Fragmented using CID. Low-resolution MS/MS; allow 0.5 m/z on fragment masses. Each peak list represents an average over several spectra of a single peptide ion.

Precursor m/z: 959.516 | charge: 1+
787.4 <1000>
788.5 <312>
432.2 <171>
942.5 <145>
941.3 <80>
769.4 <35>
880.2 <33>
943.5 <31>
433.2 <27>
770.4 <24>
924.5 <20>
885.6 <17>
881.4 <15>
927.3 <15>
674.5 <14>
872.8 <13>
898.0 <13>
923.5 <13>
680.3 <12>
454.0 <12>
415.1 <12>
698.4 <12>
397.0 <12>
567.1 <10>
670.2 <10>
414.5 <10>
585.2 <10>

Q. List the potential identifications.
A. {"GDLLEGISR": "confident"}

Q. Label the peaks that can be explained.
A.
y4 432.2
y4 13C 433.2
y7 787.4
y7 13C 788.5
p-NH3 942.5

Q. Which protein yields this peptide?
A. Fructose-1,6-bisphosphatase 1 class 2 (glpX, P0A9C9), residues 288 to 296.

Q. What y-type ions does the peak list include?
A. y4 and y7.

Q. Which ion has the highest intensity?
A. m/z 787.4 = y7; the last 7 residues (LLEGISR), charge 1+.